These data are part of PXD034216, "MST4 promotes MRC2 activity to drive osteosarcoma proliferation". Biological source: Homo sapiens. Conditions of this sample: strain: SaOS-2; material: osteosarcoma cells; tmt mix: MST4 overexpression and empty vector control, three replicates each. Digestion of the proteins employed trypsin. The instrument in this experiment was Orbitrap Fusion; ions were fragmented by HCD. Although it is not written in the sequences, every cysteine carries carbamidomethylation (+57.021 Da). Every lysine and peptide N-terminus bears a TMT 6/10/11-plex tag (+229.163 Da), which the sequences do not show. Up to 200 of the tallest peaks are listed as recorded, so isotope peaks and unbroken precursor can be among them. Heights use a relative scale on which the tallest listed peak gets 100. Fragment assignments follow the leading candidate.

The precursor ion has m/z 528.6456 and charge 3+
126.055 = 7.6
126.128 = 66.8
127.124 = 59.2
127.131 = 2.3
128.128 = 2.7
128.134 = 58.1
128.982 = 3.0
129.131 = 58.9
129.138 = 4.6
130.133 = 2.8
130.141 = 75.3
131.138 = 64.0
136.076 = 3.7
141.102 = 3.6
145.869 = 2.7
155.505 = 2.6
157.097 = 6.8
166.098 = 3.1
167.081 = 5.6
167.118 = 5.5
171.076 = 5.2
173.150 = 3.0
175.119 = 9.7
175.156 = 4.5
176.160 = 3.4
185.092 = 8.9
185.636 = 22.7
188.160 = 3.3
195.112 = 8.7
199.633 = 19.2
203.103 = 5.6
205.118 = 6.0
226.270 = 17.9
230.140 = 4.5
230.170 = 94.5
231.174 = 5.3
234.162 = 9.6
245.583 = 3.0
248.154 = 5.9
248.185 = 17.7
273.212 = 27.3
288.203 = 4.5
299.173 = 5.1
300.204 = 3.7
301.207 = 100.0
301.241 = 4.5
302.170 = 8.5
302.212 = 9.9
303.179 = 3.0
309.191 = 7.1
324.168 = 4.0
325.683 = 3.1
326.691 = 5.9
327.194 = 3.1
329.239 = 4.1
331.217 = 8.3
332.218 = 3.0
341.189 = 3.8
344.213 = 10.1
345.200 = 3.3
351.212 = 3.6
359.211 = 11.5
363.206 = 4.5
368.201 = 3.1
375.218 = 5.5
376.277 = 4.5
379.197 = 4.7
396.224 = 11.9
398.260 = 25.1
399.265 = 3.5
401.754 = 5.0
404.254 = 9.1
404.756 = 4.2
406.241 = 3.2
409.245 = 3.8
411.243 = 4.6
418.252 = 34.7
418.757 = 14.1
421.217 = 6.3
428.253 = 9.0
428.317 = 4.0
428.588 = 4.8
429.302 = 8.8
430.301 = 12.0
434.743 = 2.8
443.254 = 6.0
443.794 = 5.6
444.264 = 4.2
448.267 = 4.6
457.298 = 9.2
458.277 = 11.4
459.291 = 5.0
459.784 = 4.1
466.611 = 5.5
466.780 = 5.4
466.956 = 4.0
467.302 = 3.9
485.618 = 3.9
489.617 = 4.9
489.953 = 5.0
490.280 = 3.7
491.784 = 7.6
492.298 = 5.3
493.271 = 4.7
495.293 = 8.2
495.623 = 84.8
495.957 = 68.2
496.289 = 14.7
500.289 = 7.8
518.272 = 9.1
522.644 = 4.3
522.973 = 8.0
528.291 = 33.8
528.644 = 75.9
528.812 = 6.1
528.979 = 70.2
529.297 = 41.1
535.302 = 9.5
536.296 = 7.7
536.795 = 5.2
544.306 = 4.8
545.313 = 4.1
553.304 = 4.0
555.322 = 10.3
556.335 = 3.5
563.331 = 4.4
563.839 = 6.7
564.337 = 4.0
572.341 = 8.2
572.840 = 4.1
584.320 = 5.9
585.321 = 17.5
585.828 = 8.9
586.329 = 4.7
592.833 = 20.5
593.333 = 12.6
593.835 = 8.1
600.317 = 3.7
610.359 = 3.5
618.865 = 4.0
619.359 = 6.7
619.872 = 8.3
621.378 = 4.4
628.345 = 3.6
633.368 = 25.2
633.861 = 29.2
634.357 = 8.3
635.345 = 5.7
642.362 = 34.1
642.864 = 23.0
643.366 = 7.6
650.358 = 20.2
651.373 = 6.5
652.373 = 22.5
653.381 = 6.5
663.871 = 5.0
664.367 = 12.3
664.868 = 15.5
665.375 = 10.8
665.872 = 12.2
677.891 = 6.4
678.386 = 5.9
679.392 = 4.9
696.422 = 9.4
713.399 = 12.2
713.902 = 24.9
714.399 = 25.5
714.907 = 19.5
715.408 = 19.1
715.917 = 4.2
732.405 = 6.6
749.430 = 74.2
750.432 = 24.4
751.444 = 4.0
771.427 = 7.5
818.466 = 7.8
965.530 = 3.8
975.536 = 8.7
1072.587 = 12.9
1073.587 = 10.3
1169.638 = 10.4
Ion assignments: reporter ion = 126.13, reporter ion = 127.12, reporter ion = 127.13, reporter ion = 128.13, reporter ion = 128.13, reporter ion = 129.13, reporter ion = 129.14, reporter ion = 130.13, reporter ion = 130.14, reporter ion = 131.14, y2 = 205.12, tag ion = 230.17, tag ion+i = 231.17, a1 = 273.21, b1 = 301.21, y3 = 302.17, b1+i = 302.21, y6(2+) = 326.69, y6(2+)+i = 327.19, internal RPP = 351.21, y7(2+) = 375.22, internal PPPS = 379.20, b2 = 398.26, b2+i = 399.27, b6-H2O(2+) = 409.25, b6(2+) = 418.25, b6(2+)+i = 418.76, y8-H2O(2+) = 444.26, internal RPPP = 448.27, y4 = 458.28, b7(2+) = 466.78, parent-H2O(3+) = 522.64, parent-NH3(3+) = 522.97, parent(3+) = 528.64, parent(3+)+i = 528.98, internal PPPSR = 535.30, y5 = 555.32, b9(2+) = 563.84, b9(2+)+i = 564.34, y11-NH3(2+) = 585.32, b10-NH3(2+) = 633.37, y6-NH3 = 635.35, y12(2+) = 642.36, y12(2+)+i = 642.86, y12(2+)+2i = 643.37, y6 = 652.37, y6+i = 653.38, y7-NH3 = 732.41, y7 = 749.43, y7+i = 750.43, b6-NH3 = 818.47, y9-NH3 = 975.54, y10-NH3 = 1072.59, y10-NH3+i = 1073.59, y11-NH3 = 1169.64
Candidate: APPPSRPPPRPSV
Reliability: 99%
Chemical formula: C69[13C]4H119N20[15N]O18
Monoisotopic mass: 1582.9147 Da
Share of listed intensity explained: 53%
Bonds covered: 8 of 12
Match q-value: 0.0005
Source protein: Anthrax toxin receptor 1 (ANTXR1, Q9H6X2)